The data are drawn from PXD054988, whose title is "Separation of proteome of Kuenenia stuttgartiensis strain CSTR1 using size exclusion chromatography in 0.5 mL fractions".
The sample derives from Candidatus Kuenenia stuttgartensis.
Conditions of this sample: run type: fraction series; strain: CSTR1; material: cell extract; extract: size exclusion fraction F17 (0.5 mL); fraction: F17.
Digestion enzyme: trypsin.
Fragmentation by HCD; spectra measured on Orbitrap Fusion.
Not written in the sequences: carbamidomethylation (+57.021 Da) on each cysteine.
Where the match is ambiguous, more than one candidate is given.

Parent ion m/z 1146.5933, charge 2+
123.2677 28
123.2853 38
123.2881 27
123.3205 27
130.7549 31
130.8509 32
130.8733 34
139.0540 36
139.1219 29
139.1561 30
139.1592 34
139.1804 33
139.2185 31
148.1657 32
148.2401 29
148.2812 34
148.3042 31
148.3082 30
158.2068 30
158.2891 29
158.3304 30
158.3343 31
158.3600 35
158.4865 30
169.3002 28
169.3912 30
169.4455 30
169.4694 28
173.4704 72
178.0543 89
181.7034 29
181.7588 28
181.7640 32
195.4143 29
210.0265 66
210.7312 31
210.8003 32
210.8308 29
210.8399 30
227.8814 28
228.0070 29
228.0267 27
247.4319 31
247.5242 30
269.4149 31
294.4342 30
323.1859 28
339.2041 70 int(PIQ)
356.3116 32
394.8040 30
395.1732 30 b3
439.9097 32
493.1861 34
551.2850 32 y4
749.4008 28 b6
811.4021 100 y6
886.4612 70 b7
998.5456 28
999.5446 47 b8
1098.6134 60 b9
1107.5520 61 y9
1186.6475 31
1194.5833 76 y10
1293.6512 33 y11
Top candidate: (pyro)-QWPIQLHLVSPQAPYFQEK
Posterior probability: 90%
Could also be: -
Modified residues: cyclisation to pyroglutamate on the N-terminus
Mass error: -0.8 ppm
Matched intensity: 26%
Bond coverage: 8 of 18
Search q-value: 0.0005
Protein's organism: Kuenenia stuttgartiensis
Order taken from the database: Q1-P3, I4-L6, P11-A13, P14-Y15, F16-K19